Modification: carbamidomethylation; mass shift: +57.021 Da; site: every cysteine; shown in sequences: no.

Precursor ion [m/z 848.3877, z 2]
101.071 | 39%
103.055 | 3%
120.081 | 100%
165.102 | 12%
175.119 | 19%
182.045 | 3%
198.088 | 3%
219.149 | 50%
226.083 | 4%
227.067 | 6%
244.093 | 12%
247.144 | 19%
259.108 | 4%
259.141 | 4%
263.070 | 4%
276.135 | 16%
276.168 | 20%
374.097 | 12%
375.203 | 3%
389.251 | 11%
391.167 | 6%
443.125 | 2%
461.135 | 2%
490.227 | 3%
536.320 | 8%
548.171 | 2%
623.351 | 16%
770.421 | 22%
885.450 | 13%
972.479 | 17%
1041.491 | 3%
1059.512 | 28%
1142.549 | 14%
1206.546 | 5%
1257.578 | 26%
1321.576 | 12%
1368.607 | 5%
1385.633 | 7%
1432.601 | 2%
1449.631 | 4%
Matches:
  VFQDM[+15.9949]SSDFSFITR, probability 99%
PTMs: oxidation on M5; Monoisotopic mass: 1694.7610 Da; Cleavages seen: 12 of 13; Species: Cupriavidus necator; Neutral mass: 1694.761 Da
Marked peaks:
| m/z | ion |
|---|---|
| 175.119 | y1+ +R |
| 276.168 | y2+ +T |
| 389.251 | y3+ +I |
| 536.320 | y4+ +F |
| 623.351 | y5+ +S |
| 770.421 | y6+ +F |
| 885.450 | y7+ +D |
| 972.479 | y8+ +S |
| 1059.512 | y9+ +S |
| 1206.546 | y10+ +M[+15.9949] |
| 1321.576 | y11+ +D |
| 1449.631 | y12+ +Q |
| 247.144 | b2+ +VF |
| 375.203 | b3+ +Q |
| 490.227 | b4+ +D |
| 259.141 | y2-NH3+ |
| 1142.549 | y10-CH4SO+ |
| 1257.578 | y11-CH4SO+ |
| 1385.633 | y12-CH4SO+ |
| 1432.601 | y12-NH3+ |
| 219.149 | a2+ |
| 244.093 | QD internal |
| 263.070 | DM[+15.9949] internal |
| 276.135 | FQ internal |
| 101.071 | Imm-Q |
| 120.081 | Imm-F |

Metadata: In terms of species, the sample is from Cupriavidus necator H16. Proteins were proteolysed with trypsin. Recorded on Q Exactive HF. Fragment peaks have been charge-reduced to 1+ wherever their charge could be determined.